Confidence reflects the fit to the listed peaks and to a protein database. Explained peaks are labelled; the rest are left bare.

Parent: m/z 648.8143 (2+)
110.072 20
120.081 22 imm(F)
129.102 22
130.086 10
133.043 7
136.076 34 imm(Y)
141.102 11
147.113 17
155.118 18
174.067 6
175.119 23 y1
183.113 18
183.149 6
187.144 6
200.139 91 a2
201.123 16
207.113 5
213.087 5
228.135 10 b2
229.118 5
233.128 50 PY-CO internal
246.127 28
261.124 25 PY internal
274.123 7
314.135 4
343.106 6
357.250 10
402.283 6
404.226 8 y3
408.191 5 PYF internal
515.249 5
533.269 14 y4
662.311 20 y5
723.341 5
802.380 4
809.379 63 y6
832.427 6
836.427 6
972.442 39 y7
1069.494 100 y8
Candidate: NIPYFEETQR (confident, 99%)
Molecular formula: C58H85N15O19; Monoisotopic mass: 1295.6146 Da; Bond coverage: 7 of 9; Neutral mass: 1295.614 Da

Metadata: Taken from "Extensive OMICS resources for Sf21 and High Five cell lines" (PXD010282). The study covers Spodoptera frugiperda and Trichoplusia ni. The sample: strain: Sf21; material: cells; extract: tryptic peptides, high pH reversed-phase prefractionated; method: MaxQuant Andromeda peak list, HCD FTMS. Cleaved with trypsin. Fragment m/z values are singly charged equivalents where a charge could be assigned, and as recorded otherwise.